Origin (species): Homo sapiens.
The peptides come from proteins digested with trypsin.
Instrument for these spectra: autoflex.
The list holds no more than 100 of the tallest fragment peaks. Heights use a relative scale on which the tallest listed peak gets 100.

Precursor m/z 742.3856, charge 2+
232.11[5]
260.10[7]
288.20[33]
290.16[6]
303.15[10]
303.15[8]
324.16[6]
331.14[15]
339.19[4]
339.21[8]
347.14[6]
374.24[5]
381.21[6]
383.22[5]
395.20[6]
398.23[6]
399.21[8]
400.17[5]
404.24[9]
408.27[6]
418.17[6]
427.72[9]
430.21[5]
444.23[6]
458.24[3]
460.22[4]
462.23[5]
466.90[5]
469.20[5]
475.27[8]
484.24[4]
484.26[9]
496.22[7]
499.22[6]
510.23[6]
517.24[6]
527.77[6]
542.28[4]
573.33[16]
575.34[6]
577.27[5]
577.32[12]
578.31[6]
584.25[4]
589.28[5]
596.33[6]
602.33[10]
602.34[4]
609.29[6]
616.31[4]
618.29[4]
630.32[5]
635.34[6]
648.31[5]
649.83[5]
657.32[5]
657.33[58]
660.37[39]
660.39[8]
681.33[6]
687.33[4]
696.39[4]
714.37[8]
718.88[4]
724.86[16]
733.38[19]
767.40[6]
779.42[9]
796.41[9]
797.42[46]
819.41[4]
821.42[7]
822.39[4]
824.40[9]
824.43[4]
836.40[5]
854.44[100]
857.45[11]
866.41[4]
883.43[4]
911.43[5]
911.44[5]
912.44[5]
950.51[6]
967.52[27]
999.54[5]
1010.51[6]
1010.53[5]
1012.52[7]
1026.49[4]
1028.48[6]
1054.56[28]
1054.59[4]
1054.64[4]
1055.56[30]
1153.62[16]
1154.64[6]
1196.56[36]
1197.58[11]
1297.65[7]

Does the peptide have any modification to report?
Yes: carbamidomethylation on C3.

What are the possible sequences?
* GIC(+57.02)VSLGHSVADLR: very high, 99%

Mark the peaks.
y2 288.20; a3 303.15; int. HSV 324.16; b3 331.14; int. SLGH 395.20; y8++ 427.72; b4 430.21; int. IC(+57.02)VS 460.22; y9-H2O++ 475.27; y9++ 484.26; b5-H2O 499.22; b5 517.24; y10++ 527.77; y5 573.33; y11++ 577.32; a6 602.33; b6 630.32; y12-H2O++ 648.31; y12++ 657.33; y6 660.37; parent-H2O++ 733.38; y7-H2O 779.42; a8 796.41; y7 797.42; b8 824.40; y8 854.44; b9 911.44; b9 M+1 912.44; y9-NH3 950.51; y9 967.52; b10 1010.51; y10 1054.56; y10 M+1 1055.56; y11 1153.62; b12 1196.56